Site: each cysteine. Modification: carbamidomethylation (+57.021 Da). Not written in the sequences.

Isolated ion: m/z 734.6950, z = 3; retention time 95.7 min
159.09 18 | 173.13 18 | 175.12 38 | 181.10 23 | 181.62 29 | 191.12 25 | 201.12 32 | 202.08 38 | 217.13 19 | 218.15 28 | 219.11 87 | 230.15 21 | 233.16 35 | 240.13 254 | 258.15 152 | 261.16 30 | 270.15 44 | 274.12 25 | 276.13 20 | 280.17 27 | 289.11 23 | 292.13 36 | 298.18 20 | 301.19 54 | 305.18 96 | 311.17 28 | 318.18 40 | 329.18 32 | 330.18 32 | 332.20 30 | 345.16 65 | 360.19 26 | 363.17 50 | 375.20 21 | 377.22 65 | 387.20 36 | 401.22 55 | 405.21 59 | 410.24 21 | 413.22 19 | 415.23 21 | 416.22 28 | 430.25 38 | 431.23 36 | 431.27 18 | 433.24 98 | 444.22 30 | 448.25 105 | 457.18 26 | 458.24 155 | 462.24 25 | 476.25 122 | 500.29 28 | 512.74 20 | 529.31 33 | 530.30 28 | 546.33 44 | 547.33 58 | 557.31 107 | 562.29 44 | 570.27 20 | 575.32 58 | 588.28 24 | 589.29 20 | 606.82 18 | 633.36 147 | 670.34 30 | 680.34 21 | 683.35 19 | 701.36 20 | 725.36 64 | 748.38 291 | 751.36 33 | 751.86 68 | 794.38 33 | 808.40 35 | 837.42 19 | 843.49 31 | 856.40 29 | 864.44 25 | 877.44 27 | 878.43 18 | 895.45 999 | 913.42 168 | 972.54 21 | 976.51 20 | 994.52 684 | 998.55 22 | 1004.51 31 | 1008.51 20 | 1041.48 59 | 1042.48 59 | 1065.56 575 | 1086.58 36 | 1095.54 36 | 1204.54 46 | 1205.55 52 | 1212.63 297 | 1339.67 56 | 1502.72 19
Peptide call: SNSWILPTVYQGMYNATTR
Est. probability: 0.90
Also possible: n/a
Elemental formula: C98H148N26O30S
Theoretical neutral mass: 2201.0575 Da
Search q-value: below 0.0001
Measured neutral mass: 2201.063 Da
Residues the ladder does not order: S1-N2, P7-V9
Annotated peaks: {"y1 +R": 175.12, "y3 +TT": 377.22, "y4 +A": 448.25, "y5 +N": 562.29, "y6 +Y": 725.36, "y7 +M": 856.40, "y8 +G": 913.42, "y9 +Q": 1041.48, "y10 +Y": 1204.54, "y13++ +PTV": 751.36, "y15++ +IL": 864.44, "b2 +SN": 202.08, "b3 +S": 289.11, "b5 +WI": 588.28, "b6 +L": 701.36, "y3-NH3": 360.19, "y4-H2O": 430.25, "y4-NH3": 431.23, "b4-H2O": 457.18, "b5-H2O": 570.27, "b6-H2O": 683.35, "immonium W": 159.09, "y9 M+1": 1042.48, "y10 M+1": 1205.55}
Probably mixed in: GSIFAVFDSIQSAK, 2+, precursor 735.39. Ions: y2 218.15, b3 258.15, y3 305.18, b4 405.21, y4 433.24, b5 476.25, y5 546.33, b6 575.32, y6 633.36, y7 748.38, b8 837.42, y8 895.45, y9 994.52, y10 1065.56, y11 1212.63

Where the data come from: Derived from Cricetulus griseus. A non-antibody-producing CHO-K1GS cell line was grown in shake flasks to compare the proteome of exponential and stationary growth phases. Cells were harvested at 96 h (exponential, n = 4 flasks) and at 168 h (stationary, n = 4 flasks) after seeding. Conditions of this sample: strain: CHO-K1GS (non-antibody producing); material: cell pellet; medium: CD FortiCHO with 4 mM L-glutamine; treatment: cycloheximide before harvest; dose: 100 µg/ml for 5 min; time: 96 h (exponential phase). Protease used: trypsin. Acquired on Orbitrap Eclipse with HCD.